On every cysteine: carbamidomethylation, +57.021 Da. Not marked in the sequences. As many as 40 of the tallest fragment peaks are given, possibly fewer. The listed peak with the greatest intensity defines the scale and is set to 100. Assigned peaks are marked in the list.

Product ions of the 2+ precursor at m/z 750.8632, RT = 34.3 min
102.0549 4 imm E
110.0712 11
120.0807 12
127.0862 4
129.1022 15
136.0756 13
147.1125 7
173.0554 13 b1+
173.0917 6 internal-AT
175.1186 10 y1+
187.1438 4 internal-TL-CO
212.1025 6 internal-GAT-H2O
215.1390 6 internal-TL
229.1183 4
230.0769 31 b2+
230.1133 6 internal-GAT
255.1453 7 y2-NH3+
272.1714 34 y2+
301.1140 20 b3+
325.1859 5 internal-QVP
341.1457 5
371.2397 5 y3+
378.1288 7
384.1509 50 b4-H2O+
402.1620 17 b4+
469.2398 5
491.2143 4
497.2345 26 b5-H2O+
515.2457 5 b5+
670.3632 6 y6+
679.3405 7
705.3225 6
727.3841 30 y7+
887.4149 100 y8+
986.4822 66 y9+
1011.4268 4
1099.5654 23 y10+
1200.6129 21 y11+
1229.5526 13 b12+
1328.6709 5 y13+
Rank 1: [Carbamyl]-EGATLVCGGNQVPR
Est. probability: 0.99
Lower-ranked matches: none
Modifications: carbamylation on the N-terminus; Elemental formula: C60H101N21O22S; Theoretical neutral mass: 1499.7151 Da; Precursor mass error: -2.1 ppm; Source protein: Cytosolic 10-formyltetrahydrofolate dehydrogenase (ALDH1L1, O75891); Protein positions: 768-781; Observed mass: 1499.712 Da; Residues the ladder does not order: G9-Q11

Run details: The sample originates from Homo sapiens. Sample details: clinical group: histologically normal; time: adult; material: liver; extract: basic reversed-phase peptide fractionation; method: basic reversed-phase fractionation, LTQ Orbitrap Velos; fraction: 22. Digestion was done with trypsin. Fragmentation technique: HCD.